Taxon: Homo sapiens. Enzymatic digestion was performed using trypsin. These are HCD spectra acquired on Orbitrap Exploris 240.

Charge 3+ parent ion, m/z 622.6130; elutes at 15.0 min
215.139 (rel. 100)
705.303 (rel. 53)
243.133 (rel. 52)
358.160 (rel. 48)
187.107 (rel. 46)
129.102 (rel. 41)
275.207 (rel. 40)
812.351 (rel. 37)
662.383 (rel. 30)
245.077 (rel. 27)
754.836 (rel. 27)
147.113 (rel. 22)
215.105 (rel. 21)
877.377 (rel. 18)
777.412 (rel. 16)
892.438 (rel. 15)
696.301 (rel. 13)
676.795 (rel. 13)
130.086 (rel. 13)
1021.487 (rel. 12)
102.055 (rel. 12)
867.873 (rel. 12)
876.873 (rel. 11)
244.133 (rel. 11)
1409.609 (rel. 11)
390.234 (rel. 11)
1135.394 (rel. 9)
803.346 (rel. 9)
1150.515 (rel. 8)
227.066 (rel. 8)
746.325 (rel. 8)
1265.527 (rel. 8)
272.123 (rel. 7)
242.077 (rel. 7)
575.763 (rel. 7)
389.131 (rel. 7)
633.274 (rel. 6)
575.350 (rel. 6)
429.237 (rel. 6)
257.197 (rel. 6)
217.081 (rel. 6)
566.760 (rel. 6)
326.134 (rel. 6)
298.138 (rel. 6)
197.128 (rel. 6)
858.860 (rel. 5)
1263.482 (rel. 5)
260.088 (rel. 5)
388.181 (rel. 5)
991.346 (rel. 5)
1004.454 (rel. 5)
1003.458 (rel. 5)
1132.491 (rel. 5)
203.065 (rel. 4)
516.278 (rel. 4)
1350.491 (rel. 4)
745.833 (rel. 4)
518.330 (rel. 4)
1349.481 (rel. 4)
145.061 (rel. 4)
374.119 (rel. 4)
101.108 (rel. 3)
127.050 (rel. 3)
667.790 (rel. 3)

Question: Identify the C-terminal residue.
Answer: Lysine (K).

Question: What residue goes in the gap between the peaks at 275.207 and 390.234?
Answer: The gap equals 115.027 and corresponds to aspartate (D), which has a residue mass of 115.027.

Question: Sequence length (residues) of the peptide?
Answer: It has 17 residues.

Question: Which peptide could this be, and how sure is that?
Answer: IEDVGSDEEDDSGKDKK (0.99)

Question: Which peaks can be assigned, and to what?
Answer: 147.113 y(1), 275.207 y(2), 390.234 y(3), 518.330 y(4), 575.350 y(5), 662.383 y(6), 777.412 y(7), 892.438 y(8), 1021.487 y(9), 1150.515 y(10), 575.763 y(10)²⁺, 633.274 y(11)²⁺, 676.795 y(12)²⁺, 1409.609 y(13), 705.303 y(13)²⁺, 754.836 y(14)²⁺, 812.351 y(15)²⁺, 876.873 y(16)²⁺, 243.133 b(2), 358.160 b(3), 129.102 y(1)-H2O, 130.086 y(1)-NH3, 257.197 y(2)-H2O, 187.107 y(3)-NH3²⁺, 1003.458 y(9)-H2O, 1004.454 y(9)-NH3, 566.760 y(10)-H2O²⁺, 667.790 y(12)-H2O²⁺, 696.301 y(13)-H2O²⁺, 745.833 y(14)-H2O²⁺, 746.325 y(14)-NH3²⁺, 803.346 y(15)-H2O²⁺, 867.873 y(16)-H2O²⁺, 215.139 a(2), 127.050 int. GS-H2O, 145.061 int. GS, 203.065 int. SD, 215.105 int. DV, 217.081 int. ED-CO, 227.066 int. ED-H2O, 242.077 int. GSD-H2O, 245.077 int. ED, 260.088 int. GSD, 272.123 int. DVG, 374.119 int. DEE, 388.181 int. DSGK, 389.131 int. GSDE, 101.108 imm(K), 102.055 imm(E), 877.377 y(16)²⁺+i

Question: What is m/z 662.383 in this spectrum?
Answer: m/z: 662.383 | Ion: y(6) | Description: the last 6 residues (SGKDKK), charge 1+

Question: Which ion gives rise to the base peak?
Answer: m/z 215.139 represents a(2), namely the first 2 residues (IE), charge 1+, minus CO.

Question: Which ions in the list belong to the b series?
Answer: b2 and b3.